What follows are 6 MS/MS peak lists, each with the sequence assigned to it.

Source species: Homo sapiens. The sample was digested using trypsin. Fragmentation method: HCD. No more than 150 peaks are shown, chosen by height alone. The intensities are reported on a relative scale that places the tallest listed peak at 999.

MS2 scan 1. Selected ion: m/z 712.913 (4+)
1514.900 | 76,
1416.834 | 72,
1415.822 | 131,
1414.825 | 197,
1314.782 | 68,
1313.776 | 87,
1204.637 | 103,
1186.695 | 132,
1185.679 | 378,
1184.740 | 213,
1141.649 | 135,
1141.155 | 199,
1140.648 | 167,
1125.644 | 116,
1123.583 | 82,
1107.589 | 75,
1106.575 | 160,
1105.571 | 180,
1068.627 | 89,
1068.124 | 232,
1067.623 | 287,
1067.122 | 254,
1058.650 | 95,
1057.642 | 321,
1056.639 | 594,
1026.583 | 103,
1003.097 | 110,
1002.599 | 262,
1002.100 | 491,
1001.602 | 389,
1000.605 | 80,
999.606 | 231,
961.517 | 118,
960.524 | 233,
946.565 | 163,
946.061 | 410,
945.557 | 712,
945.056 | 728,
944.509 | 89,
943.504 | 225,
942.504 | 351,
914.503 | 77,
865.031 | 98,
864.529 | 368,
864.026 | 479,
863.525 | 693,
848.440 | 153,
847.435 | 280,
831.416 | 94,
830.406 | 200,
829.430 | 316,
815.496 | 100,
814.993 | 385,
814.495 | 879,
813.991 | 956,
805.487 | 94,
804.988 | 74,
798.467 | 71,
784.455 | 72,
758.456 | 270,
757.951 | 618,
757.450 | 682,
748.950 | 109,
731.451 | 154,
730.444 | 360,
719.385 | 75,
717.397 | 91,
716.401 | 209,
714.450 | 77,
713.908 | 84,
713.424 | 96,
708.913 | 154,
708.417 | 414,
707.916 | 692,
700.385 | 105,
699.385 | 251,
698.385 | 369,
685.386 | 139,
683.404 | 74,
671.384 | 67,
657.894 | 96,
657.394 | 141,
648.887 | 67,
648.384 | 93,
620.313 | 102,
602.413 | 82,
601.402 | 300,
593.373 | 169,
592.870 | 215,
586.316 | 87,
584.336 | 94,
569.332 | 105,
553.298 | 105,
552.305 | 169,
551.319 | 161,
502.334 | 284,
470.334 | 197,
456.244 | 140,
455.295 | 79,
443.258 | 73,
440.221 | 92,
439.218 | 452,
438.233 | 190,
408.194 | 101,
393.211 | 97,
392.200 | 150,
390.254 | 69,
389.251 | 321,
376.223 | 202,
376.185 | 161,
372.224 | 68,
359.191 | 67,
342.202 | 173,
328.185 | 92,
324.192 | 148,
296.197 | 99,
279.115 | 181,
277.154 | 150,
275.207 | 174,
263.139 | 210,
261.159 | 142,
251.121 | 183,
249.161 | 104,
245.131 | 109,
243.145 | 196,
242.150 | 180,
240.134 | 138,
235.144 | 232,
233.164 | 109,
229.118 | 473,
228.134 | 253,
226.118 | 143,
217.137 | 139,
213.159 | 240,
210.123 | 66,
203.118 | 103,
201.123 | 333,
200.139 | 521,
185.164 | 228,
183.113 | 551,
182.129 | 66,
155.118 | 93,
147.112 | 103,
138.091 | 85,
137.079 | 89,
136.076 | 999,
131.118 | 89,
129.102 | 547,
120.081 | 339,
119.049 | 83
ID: QVLDLFMLYVLVTEKGGLVEVINKK 99%
Assigned peaks: 120.081: immonium F | 129.102: y1-H2O+ | 136.076: immonium Y | 137.079: immonium Y isotope | 147.112: y1+ | 183.113: int VT-H2O | 185.164: int VL-CO | 200.139: a2+ | 201.123: int VT | 210.123: b2-H2O+ | 213.159: int VL | 217.137: int ML-CO | 228.134: b2+ | 229.118: int LD | 233.164: int LF-CO | 235.144: int YV-CO | 243.145: int NK | 245.131: int ML | 249.161: int LY-CO | 251.121: int FM-CO | 261.159: int LF | 263.139: int YV | 275.207: y2+ | 277.154: int LY | 279.115: int FM | 324.192: b3-NH3+ | 328.185: int VLD | 342.202: int LDL | 359.191: int TEK | 372.224: y3-NH3+ | 376.185: int DLF | 376.223: int LYV | 389.251: y3+ | 390.254: y3+ isotope | 392.200: int LFM | 408.194: int MLY | 438.233: b4-H2O+ | 439.218: b4-NH3+ | 440.221: b4-NH3+ isotope | 455.295: int VINK | 456.244: b4+ | 502.334: y4+ | 551.319: b5-H2O+ | 552.305: b5-NH3+ | 569.332: b5+ | 592.870: y11++ | 593.373: y11++ isotope | 601.402: y5+ | 648.384: y12-H2O++ | 648.887: y12-H2O++ isotope | 657.394: y12++ | 657.894: y12++ isotope | 698.385: b6-H2O+ | 699.385: b6-H2O+ isotope | 700.385: b6-H2O+ 2nd isotope | 707.916: y13++ | 708.417: y13++ isotope | 708.913: y13++ 2nd isotope | 716.401: b6+ | 730.444: y6+ | 731.451: y6+ isotope | 757.450: y14++ | 757.951: y14++ isotope | 758.456: y14++ 2nd isotope | 798.467: y21+++ | 804.988: y15-H2O++ | 805.487: y15-H2O++ isotope | 813.991: y15++ | 814.495: y15++ isotope | 814.993: y15++ 2nd isotope | 815.496: y15++ 3rd isotope | 829.430: b7-H2O+ | 830.406: b7-NH3+ | 831.416: b7-NH3+ isotope | 847.435: b7+ | 848.440: b7+ isotope | 863.525: y16++ | 864.026: y16++ isotope | 864.529: y16++ 2nd isotope | 865.031: y16++ 3rd isotope | 942.504: b8-H2O+ | 943.504: b8-H2O+ isotope | 944.509: b8-H2O+ 2nd isotope | 945.056: y17++ | 945.557: y17++ isotope | 946.061: y17++ 2nd isotope | 946.565: y17++ 3rd isotope | 960.524: b8+ | 1001.602: y18++ | 1002.100: y18++ isotope | 1002.599: y18++ 2nd isotope | 1003.097: y18++ 3rd isotope | 1056.639: y10+ | 1057.642: y10+ isotope | 1058.650: y10+ 2nd isotope | 1067.122: y19++ | 1067.623: y19++ isotope | 1068.124: y19++ 2nd isotope | 1068.627: y19++ 3rd isotope | 1105.571: b9-H2O+ | 1106.575: b9-H2O+ isotope | 1123.583: b9+ | 1140.648: y20++ | 1141.155: y20++ isotope | 1141.649: y20++ 2nd isotope | 1184.740: y11+ | 1204.637: b10-H2O+ | 1313.776: y12+ | 1314.782: y12+ isotope | 1414.825: y13+ | 1415.822: y13+ isotope | 1416.834: y13+ 2nd isotope

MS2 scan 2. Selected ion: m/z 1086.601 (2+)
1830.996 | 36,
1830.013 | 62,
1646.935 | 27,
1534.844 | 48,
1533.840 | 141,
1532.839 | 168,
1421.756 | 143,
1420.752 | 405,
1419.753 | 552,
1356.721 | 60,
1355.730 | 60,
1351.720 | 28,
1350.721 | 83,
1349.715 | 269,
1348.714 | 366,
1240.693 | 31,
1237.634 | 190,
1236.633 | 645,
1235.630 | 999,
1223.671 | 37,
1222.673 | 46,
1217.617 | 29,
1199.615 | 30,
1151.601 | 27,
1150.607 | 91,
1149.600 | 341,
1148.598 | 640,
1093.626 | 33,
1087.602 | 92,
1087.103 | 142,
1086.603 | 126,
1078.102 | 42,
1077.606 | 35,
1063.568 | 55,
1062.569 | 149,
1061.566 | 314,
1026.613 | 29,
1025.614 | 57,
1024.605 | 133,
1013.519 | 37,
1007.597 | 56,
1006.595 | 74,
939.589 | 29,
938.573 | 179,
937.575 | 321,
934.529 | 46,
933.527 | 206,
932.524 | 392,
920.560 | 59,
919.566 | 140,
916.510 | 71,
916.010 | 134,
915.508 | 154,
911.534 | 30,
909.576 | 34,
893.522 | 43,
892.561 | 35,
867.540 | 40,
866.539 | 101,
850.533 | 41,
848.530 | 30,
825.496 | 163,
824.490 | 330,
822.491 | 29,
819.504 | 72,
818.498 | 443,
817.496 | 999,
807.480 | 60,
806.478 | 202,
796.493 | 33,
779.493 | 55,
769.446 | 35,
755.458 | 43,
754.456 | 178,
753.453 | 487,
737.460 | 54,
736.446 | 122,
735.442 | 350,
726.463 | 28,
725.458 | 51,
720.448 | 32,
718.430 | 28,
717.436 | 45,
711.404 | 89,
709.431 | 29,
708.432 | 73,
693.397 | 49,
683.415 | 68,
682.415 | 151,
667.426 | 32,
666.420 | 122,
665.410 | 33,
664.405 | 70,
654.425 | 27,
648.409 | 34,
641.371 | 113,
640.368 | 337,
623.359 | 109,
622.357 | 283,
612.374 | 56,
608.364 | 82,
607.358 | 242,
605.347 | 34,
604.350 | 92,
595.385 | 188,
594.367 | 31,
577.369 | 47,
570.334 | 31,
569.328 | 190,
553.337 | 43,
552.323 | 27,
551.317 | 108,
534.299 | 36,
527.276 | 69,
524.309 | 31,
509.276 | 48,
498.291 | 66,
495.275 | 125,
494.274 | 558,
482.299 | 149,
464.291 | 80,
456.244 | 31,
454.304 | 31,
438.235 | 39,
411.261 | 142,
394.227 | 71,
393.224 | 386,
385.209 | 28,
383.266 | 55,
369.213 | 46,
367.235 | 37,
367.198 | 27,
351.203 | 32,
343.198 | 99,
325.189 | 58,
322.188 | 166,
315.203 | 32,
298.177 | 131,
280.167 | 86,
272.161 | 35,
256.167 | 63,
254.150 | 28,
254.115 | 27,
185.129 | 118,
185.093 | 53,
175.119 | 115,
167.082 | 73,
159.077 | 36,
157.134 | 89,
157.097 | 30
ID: ALASPSLIALSSEDPILTAFR 99%
Assigned peaks: 157.097: int SP-CO | 157.134: a2+ | 159.077: int AS | 167.082: int SP-H2O | 175.119: y1+ | 185.093: int SP | 185.129: b2+ | 254.150: int LAS-H2O | 256.167: b3+ | 272.161: int LAS | 280.167: int PSL-H2O | 298.177: int PSL | 315.203: a4+ | 322.188: y2+ | 325.189: b4-H2O+ | 343.198: b4+ | 369.213: int LASP | 385.209: int SPSL | 393.224: y3+ | 394.227: y3+ isotope | 411.261: int PSLI | 482.299: int PSLIA | 494.274: y4+ | 495.275: y4+ isotope | 509.276: b6-H2O+ | 595.385: int PSLIAL | 607.358: y5+ | 608.364: y5+ isotope | 612.374: a7+ | 622.357: b7-H2O+ | 623.359: b7-H2O+ isotope | 640.368: b7+ | 641.371: b7+ isotope | 720.448: y6+ | 725.458: a8+ | 726.463: a8+ isotope | 735.442: b8-H2O+ | 736.446: b8-H2O+ isotope | 753.453: b8+ | 754.456: b8+ isotope | 755.458: b8+ 2nd isotope | 796.493: a9+ | 806.478: b9-H2O+ | 807.480: b9-H2O+ isotope | 817.496: y7+ | 818.498: y7+ isotope | 819.504: y7+ 2nd isotope | 824.490: b9+ | 825.496: b9+ isotope | 909.576: a10+ | 915.508: y17++ | 916.010: y17++ isotope | 916.510: y17++ 2nd isotope | 919.566: b10-H2O+ | 932.524: y8+ | 933.527: y8+ isotope | 934.529: y8+ 2nd isotope | 937.575: b10+ | 938.573: b10+ isotope | 1006.595: b11-H2O+ | 1007.597: b11-H2O+ isotope | 1024.605: b11+ | 1025.614: b11+ isotope | 1026.613: b11+ 2nd isotope | 1061.566: y9+ | 1062.569: y9+ isotope | 1063.568: y9+ 2nd isotope | 1077.606: precursor-H2O++ | 1078.102: precursor-H2O++ isotope | 1086.603: precursor++ | 1087.103: precursor++ isotope | 1087.602: precursor++ 2nd isotope | 1093.626: b12-H2O+ | 1148.598: y10+ | 1149.600: y10+ isotope | 1150.607: y10+ 2nd isotope | 1151.601: y10+ 3rd isotope | 1217.617: y11-H2O+ | 1222.673: b13-H2O+ | 1223.671: b13-H2O+ isotope | 1235.630: y11+ | 1236.633: y11+ isotope | 1237.634: y11+ 2nd isotope | 1240.693: b13+ | 1348.714: y12+ | 1349.715: y12+ isotope | 1350.721: y12+ 2nd isotope | 1351.720: y12+ 3rd isotope | 1419.753: y13+ | 1420.752: y13+ isotope | 1421.756: y13+ 2nd isotope | 1532.839: y14+ | 1533.840: y14+ isotope | 1534.844: y14+ 2nd isotope | 1830.013: y17+

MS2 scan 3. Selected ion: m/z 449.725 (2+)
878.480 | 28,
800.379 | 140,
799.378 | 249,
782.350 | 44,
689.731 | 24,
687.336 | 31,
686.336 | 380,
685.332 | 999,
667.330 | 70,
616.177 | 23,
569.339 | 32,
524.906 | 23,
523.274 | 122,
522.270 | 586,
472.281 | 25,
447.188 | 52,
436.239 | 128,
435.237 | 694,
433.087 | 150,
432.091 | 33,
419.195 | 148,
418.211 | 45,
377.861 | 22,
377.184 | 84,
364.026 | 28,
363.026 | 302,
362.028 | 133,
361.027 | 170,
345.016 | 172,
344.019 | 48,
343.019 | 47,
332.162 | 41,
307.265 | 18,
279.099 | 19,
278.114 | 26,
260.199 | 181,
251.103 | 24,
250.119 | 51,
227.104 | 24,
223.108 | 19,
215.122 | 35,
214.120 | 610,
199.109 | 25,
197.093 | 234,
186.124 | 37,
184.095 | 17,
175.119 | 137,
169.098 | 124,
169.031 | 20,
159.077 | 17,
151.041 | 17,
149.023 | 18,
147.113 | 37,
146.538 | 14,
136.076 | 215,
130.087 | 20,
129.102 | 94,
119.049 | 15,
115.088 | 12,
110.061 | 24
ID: VNYSPYR 99%
Assigned peaks: 136.076: immonium Y | 175.119: y1+ | 186.124: a2+ | 197.093: b2-NH3+ | 214.120: b2+ | 215.122: b2+ isotope | 223.108: int YS-CO | 250.119: int NY-CO | 251.103: int YS | 278.114: int NY | 377.184: b3+ | 418.211: y3-NH3+ | 435.237: y3+ | 436.239: y3+ isotope | 447.188: b4-NH3+ | 522.270: y4+ | 523.274: y4+ isotope | 685.332: y5+ | 686.336: y5+ isotope | 687.336: y5+ 2nd isotope | 782.350: y6-NH3+ | 799.378: y6+ | 800.379: y6+ isotope

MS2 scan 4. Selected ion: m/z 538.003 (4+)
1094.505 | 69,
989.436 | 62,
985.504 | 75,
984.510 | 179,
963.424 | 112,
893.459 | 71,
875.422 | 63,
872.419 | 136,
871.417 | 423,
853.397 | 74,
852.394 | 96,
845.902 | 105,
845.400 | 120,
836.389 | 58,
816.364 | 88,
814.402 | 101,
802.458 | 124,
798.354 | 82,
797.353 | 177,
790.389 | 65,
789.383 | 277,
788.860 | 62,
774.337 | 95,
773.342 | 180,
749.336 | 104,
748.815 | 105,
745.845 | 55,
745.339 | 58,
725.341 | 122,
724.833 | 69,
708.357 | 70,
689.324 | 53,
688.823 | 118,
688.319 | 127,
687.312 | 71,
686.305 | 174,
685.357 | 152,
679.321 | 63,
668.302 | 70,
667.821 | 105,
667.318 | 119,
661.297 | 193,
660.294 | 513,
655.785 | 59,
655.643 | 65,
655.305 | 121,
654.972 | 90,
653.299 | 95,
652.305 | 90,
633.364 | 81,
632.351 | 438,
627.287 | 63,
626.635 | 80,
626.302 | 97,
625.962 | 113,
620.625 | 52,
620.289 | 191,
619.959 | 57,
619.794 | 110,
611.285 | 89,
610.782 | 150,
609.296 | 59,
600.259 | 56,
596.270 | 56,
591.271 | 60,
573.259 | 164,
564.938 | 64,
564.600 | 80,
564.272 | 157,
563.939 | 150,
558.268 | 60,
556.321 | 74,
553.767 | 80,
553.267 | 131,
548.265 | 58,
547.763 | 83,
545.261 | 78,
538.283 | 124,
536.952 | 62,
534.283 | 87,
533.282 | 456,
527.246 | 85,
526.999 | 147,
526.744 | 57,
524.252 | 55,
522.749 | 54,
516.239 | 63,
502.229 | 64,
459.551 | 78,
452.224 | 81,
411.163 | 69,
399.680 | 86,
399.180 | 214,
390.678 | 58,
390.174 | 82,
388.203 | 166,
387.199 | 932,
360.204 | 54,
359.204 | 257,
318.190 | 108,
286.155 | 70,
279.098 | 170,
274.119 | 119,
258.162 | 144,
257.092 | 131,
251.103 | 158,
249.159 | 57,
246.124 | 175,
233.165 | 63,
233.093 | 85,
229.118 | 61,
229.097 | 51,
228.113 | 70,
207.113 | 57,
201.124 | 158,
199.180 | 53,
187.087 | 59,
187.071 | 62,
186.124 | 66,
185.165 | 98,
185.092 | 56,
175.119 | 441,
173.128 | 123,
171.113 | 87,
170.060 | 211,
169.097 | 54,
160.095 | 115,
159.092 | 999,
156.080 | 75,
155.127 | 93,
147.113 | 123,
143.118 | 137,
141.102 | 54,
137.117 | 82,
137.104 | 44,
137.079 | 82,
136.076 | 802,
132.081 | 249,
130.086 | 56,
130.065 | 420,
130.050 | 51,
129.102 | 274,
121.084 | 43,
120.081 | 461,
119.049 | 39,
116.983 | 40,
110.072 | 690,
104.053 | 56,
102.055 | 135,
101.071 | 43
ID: WSWGGSLHGSPSIHSADPDR 99%
Assigned peaks: 110.072: immonium H | 159.092: immonium W | 160.095: immonium W isotope | 175.119: y1+ | 246.124: a2+ | 274.119: b2+ | 387.199: y3+ | 388.203: y3+ isotope | 390.174: y7-H2O++ | 390.678: y7-H2O++ isotope | 399.180: y7++ | 399.680: y7++ isotope | 411.163: int HSAD | 502.229: y4+ | 547.763: y10++ | 548.265: y10++ isotope | 563.939: y17+++ | 564.272: y17+++ isotope | 573.259: y5+ | 591.271: y11++ | 610.782: y12-H2O++ | 611.285: y12-H2O++ isotope | 619.794: y12++ | 620.289: b12++ | 625.962: y18+++ | 626.302: y18+++ isotope | 626.635: y18+++ 2nd isotope | 654.972: y19+++ | 655.305: y19+++ isotope | 655.643: y19+++ 2nd isotope | 660.294: y6+ | 661.297: y6+ isotope | 679.321: y13-H2O++ | 688.319: y13++ | 688.823: y13++ isotope | 689.324: y13++ 2nd isotope | 788.860: b15++ | 797.353: y7+ | 798.354: y7+ isotope | 836.389: y17-H2O++ | 845.400: y17++ | 845.902: y17++ isotope

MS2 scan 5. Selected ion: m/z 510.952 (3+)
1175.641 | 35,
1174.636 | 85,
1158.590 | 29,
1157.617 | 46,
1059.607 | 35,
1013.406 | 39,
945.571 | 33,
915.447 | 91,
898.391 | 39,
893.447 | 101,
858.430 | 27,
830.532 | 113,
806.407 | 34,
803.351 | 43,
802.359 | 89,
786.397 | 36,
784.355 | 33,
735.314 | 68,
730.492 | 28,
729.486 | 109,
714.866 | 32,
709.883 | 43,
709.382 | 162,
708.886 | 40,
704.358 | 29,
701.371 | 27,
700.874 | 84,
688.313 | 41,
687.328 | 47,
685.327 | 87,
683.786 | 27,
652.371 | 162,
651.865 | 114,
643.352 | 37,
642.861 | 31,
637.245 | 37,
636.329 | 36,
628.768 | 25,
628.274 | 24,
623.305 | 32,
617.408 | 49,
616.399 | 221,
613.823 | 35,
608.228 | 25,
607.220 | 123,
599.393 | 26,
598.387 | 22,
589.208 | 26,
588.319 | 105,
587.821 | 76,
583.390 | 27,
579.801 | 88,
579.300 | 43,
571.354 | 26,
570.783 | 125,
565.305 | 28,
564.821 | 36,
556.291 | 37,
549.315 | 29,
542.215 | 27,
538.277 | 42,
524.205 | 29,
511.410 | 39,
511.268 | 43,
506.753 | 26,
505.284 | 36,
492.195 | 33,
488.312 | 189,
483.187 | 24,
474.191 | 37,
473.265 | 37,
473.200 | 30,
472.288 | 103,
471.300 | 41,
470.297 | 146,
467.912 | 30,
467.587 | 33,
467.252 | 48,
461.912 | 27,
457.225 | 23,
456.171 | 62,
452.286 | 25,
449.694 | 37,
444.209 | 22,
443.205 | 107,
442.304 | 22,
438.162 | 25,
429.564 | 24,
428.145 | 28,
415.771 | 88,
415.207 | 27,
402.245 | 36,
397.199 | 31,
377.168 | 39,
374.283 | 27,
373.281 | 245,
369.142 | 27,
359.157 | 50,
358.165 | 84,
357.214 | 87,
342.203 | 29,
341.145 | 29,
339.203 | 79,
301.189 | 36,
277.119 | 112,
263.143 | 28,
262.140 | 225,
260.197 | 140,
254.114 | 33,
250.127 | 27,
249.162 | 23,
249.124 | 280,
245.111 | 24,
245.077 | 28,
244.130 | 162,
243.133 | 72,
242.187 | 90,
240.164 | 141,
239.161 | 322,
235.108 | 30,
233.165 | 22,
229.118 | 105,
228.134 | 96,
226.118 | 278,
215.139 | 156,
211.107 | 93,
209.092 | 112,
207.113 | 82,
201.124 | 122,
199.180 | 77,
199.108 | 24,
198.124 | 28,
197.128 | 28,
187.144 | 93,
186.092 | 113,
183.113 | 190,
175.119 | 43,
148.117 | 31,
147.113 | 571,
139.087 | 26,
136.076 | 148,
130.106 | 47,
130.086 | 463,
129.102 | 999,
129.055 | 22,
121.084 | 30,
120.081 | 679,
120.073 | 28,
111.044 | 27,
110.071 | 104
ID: LN(+0.98)KDNDTLKDLLK 99%
Assigned peaks: 129.102: y1-H2O+ | 130.086: y1-NH3+ | 130.106: y1-H2O+ isotope | 147.113: y1+ | 148.117: y1+ isotope | 187.144: y3++ | 201.124: a2+ | 211.107: b2-H2O+ | 229.118: b2+ | 242.187: y2-H2O+ | 260.197: y2+ | 339.203: b3-H2O+ | 342.203: int DLL | 357.214: b3+ | 359.157: int N(+0.98)KD | 373.281: y3+ | 374.283: y3+ isotope | 415.771: y7++ | 444.209: int NDTL | 470.297: y4-H2O+ | 471.300: y4-H2O+ isotope | 473.200: int N(+0.98)KDN | 488.312: y4+ | 570.783: b10-H2O++ | 579.300: y10-NH3++ | 587.821: y10++ | 588.319: y10++ isotope | 598.387: y5-H2O+ | 616.399: y5+ | 617.408: y5+ isotope | 636.329: b11++ | 642.861: y11-H2O++ | 643.352: y11-NH3++ | 651.865: y11++ | 652.371: y11++ isotope | 700.874: y12-NH3++ | 701.371: y12-NH3++ isotope | 709.382: y12++ | 709.883: y12++ isotope | 729.486: y6+ | 730.492: y6+ isotope | 784.355: b7-H2O+ | 802.359: b7+ | 830.532: y7+ | 915.447: b8+ | 945.571: y8+ | 1059.607: y9+ | 1157.617: y10-NH3+ | 1174.636: y10+ | 1175.641: y10+ isotope

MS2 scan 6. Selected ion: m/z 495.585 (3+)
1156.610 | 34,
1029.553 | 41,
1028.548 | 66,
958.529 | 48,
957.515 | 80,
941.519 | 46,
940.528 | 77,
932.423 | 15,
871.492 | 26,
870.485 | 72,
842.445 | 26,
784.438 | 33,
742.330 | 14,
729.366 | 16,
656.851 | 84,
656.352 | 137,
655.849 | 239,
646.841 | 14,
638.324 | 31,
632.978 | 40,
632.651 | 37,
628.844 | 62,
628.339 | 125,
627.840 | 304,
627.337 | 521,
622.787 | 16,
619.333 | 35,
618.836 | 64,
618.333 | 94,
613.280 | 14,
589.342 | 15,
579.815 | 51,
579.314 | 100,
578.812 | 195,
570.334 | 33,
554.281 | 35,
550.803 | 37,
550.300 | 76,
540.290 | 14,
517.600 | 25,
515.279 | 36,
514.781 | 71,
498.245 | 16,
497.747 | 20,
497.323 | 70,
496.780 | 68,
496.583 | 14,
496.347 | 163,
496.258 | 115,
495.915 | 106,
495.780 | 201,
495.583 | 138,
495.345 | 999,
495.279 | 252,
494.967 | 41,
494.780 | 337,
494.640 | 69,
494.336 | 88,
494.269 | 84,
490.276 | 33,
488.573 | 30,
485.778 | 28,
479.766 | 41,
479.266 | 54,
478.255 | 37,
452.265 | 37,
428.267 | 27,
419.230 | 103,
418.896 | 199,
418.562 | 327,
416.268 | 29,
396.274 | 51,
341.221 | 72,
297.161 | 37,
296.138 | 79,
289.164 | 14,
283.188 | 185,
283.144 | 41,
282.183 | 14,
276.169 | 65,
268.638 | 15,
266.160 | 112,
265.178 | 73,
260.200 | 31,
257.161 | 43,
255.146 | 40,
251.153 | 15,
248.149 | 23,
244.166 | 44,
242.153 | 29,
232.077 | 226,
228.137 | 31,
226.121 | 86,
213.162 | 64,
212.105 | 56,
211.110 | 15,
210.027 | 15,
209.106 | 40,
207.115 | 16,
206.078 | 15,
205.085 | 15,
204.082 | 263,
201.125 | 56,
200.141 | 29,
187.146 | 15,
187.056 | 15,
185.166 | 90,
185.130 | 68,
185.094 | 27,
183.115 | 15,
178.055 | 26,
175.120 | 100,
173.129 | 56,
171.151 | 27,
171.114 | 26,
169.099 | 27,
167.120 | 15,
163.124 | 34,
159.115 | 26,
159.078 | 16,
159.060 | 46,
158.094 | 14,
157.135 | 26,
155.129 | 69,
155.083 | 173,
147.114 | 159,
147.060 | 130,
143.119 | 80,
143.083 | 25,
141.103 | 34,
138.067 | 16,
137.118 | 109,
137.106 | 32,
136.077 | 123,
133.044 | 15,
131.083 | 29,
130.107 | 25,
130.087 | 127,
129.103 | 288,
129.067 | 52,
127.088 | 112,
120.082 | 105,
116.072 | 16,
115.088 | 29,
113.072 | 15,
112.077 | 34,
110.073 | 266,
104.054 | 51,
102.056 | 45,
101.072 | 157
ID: (+43.01)-MGPGAASGGERPNLK 99%
Assigned peaks: 102.056: immonium E | 104.054: immonium M | 129.103: y1-H2O+ | 130.087: y1-NH3+ | 130.107: y1-H2O+ isotope | 147.060: a1+ | 147.114: y1+ | 204.082: a2+ | 205.085: a2+ isotope | 212.105: int GPG | 226.121: int PGA | 232.077: b2+ | 260.200: y2+ | 283.144: int GPGA | 418.562: y13+++ | 418.896: y13+++ isotope | 419.230: y13+++ 2nd isotope | 479.266: y9++ | 479.766: y9++ isotope | 495.583: precursor+++ | 495.915: precursor+++ isotope | 514.781: y10++ | 515.279: y10++ isotope | 550.300: y11++ | 550.803: y11++ isotope | 578.812: y12++ | 579.314: y12++ isotope | 579.815: y12++ 2nd isotope | 613.280: b13++ | 618.333: y13-H2O++ | 618.836: y13-H2O++ isotope | 619.333: y13-H2O++ 2nd isotope | 627.337: y13++ | 627.840: y13++ isotope | 628.339: y13++ 2nd isotope | 628.844: y13++ 3rd isotope | 646.841: y14-H2O++ | 655.849: y14++ | 656.352: y14++ isotope | 656.851: y14++ 2nd isotope | 870.485: y8+ | 871.492: y8+ isotope | 957.515: y9+ | 1028.548: y10+ | 1029.553: y10+ isotope | 1156.610: y12+